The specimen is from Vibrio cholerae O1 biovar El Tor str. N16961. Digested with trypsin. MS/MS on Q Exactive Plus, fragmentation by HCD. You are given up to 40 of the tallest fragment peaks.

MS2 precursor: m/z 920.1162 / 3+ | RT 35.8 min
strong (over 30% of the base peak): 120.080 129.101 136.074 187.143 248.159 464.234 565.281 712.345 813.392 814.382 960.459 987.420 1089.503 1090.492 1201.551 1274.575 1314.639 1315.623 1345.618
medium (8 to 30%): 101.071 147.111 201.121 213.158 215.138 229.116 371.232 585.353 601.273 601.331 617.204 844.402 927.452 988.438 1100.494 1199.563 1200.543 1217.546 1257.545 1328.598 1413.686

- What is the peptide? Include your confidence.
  {"TIKLEN[Deamidated]GDDVDLVAGQEFTFTTDTK": "probable"}

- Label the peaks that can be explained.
  y1: 147.111
y2: 248.159
y4: 464.234
y5: 565.281
y6: 712.345
y7: 813.392
y8: 960.459
y9: 1089.503
y10: 1217.546
y11: 1274.575
y12: 1345.618
b2: 215.138
b5: 585.353
b11: 1201.551
b11++: 601.273
b12: 1314.639
b13: 1413.686
y1-H2O: 129.101
y10-H2O: 1199.563
y10-NH3: 1200.543
y11-NH3: 1257.545
y12-NH3: 1328.598
a2: 187.143
DL-CO internal: 201.121
LV internal: 213.158
DL internal: 229.116
Q immonium: 101.071
F immonium: 120.080

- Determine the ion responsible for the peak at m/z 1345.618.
  m/z 1345.618 is assigned as y12, that is, the last 12 residues (AGQEFTFTTDTK), charge 1+.

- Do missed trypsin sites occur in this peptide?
  1 altogether: after K3.